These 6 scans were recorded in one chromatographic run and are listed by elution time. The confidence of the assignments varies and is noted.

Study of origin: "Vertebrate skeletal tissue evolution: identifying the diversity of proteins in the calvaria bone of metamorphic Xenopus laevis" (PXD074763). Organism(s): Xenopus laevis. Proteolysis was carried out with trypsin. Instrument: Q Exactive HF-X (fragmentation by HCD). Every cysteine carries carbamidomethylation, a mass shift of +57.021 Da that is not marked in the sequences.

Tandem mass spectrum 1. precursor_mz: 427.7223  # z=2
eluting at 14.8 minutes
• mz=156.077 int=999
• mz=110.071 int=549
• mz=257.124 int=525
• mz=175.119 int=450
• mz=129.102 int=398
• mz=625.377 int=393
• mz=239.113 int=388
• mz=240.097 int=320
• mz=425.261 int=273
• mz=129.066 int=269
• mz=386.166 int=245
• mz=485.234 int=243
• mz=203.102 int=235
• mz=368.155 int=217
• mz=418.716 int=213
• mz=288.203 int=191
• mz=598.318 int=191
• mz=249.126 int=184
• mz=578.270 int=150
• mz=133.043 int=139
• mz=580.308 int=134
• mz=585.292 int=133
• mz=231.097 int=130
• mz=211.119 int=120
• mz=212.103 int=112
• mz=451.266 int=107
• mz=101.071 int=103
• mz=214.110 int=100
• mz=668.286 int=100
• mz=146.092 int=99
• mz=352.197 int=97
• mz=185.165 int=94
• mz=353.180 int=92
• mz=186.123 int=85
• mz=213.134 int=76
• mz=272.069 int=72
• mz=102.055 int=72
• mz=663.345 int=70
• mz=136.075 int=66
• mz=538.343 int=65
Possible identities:
  QQLVETH (0.99)
Mass error: +0.8 ppm; Neutral mass: 853.430 Da
Interpreted peaks: y1 = 156.08; imm(H) = 110.07; b2 = 257.12; b2-H2O = 239.11; b2-NH3 = 240.10; y3 = 386.17; y4 = 485.23; int. ET-CO = 203.10; y3-H2O = 368.16; parent-H2O^2 = 418.72; b5 = 598.32; b5-H2O = 580.31; int. ET = 231.10; b4-H2O = 451.27; a1 = 101.07; b3-H2O = 352.20; b3-NH3 = 353.18; imm(E) = 102.06

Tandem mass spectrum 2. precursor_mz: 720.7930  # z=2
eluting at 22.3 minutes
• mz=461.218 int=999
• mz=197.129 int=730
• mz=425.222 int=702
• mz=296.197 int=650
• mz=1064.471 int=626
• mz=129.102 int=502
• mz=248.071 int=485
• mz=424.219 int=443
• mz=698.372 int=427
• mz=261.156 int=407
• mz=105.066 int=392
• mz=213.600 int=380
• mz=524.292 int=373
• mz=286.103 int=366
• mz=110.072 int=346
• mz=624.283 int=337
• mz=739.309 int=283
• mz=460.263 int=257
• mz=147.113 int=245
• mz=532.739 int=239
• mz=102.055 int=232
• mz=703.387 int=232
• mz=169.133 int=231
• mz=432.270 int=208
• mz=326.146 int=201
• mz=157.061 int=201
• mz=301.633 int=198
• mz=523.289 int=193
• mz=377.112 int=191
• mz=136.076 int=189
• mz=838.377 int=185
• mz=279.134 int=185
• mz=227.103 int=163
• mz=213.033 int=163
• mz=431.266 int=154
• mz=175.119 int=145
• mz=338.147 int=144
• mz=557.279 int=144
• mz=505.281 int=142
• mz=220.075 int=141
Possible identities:
  SCEPEVDYPCGK (0.99)
Mass error: +1.2 ppm; Neutral mass: 1439.571 Da
Interpreted peaks: y4 = 461.22; y9 = 1064.47; y1-H2O = 129.10; b2 = 248.07; y5 = 624.28; y6 = 739.31; y1 = 147.11; y9^2 = 532.74; imm(E) = 102.06; b3 = 377.11; imm(Y) = 136.08; y7 = 838.38; a2 = 220.08

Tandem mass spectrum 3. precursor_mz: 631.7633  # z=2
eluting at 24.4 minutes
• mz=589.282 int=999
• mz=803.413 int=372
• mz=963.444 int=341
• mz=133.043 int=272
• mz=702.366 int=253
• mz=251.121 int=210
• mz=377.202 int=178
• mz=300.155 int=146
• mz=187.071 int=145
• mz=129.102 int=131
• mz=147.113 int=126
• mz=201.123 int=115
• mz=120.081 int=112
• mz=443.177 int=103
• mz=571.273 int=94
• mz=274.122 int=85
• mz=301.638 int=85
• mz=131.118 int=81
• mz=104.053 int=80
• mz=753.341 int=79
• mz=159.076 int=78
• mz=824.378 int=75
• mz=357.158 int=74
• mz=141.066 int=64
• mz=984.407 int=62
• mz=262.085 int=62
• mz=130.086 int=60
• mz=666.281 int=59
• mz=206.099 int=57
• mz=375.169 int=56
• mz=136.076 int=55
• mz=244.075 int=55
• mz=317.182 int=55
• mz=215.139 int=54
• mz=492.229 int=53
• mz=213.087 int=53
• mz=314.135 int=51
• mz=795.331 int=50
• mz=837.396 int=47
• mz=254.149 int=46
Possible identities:
  MFCAGYADEAK (0.90)
Mass error: +1.0 ppm; Source protein: Coagulation factor IX (f9.L, A0A1L8F826); Neutral mass: 1261.512 Da
Interpreted peaks: imm(C(cam)) = 133.04; a2 = 251.12; y1-H2O = 129.10; y1 = 147.11; y2-NH3 = 201.12; imm(F) = 120.08; imm(M) = 104.05; y7 = 753.34; y8 = 824.38; y9 = 984.41; y1-NH3 = 130.09; imm(Y) = 136.08

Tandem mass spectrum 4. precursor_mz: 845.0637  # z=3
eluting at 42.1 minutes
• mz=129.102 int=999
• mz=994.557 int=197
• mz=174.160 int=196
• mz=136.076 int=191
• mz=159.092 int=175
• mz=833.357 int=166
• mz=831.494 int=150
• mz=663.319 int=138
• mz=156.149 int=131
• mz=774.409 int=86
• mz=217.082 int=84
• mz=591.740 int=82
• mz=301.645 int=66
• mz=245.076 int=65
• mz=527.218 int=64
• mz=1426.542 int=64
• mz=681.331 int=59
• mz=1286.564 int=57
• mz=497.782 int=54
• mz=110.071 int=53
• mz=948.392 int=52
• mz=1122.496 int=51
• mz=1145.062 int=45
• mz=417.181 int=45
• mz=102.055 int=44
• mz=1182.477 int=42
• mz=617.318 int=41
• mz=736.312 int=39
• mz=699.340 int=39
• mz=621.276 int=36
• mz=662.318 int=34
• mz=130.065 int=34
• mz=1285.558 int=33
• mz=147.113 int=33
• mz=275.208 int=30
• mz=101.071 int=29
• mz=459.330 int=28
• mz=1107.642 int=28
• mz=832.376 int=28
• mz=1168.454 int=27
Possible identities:
  DEPAAEHTEGMEEIYGSLDAIKK (0.90)
Mass error: +0.1 ppm; Neutral mass: 2532.169 Da
Interpreted peaks: y1-H2O = 129.10; y9 = 994.56; imm(Y) = 136.08; y8 = 831.49; a2 = 217.08; b2 = 245.08; b13 = 1426.54; y9^2 = 497.78; imm(H) = 110.07; y21^2 = 1145.06; imm(E) = 102.06; y1 = 147.11; y2 = 275.21; y4 = 459.33; y10 = 1107.64; b11 = 1168.45

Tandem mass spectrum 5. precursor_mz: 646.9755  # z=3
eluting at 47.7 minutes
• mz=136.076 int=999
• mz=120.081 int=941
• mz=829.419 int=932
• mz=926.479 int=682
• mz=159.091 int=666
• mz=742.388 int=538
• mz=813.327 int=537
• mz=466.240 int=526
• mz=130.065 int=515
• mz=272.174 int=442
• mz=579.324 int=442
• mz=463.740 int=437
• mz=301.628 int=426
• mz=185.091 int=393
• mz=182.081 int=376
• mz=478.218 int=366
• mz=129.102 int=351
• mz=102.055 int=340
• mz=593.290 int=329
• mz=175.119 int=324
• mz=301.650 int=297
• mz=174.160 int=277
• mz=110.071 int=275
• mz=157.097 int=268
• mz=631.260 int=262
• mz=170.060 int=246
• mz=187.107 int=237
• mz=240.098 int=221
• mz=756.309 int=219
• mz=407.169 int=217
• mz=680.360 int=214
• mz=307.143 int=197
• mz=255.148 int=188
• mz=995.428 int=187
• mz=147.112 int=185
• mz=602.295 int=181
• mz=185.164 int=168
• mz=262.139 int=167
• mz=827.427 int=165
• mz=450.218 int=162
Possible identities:
  [+26.0157]-QWHYDGLSPSYLYQR (0.90)
Mass error: -0.7 ppm; Neutral mass: 1937.905 Da
Interpreted peaks: imm(Y) = 136.08; y6 = 829.42; y7 = 926.48; imm(W) = 159.09; y5 = 742.39; b6 = 813.33; y3 = 466.24; y4 = 579.32; y7^2 = 463.74; int. SP = 185.09; b3 = 478.22; y1 = 175.12; imm(H) = 110.07; int. SP-CO = 157.10; b5 = 756.31; b6^2 = 407.17; b8-H2O = 995.43

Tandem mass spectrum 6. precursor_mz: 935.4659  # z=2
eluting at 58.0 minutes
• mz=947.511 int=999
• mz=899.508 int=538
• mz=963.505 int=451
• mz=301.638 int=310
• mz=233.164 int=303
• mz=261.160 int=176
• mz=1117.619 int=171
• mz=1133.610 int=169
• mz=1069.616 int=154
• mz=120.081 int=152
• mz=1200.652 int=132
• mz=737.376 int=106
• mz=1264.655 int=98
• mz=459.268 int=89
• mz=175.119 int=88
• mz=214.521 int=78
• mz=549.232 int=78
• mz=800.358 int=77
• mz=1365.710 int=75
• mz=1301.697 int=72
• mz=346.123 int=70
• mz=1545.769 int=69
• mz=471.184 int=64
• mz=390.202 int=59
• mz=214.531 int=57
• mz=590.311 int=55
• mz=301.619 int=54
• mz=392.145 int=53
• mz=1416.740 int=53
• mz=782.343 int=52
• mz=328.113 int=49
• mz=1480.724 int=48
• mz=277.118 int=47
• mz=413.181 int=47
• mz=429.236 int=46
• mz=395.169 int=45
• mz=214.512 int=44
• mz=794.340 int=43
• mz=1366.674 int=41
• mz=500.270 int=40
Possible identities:
  LFEDTMGLP[+15.9949]LFMGQVR (0.55)
  LFEDTM[+15.9949]GLPLFMGQVR (0.45)
Too few site-determining ions to place the modification firmly.
Neutral mass: 1868.917 Da
Interpreted peaks for the leading candidate: y8 = 963.51; a2 = 233.16; b2 = 261.16; y10 = 1133.61; imm(F) = 120.08; y6 = 737.38; y11 = 1264.66; y4 = 459.27; y1 = 175.12; y12 = 1365.71; int. EDT = 346.12; b3 = 390.20; y5 = 590.31; int. FED = 392.15; int. EDT-H2O = 328.11; y13 = 1480.72; b7 = 794.34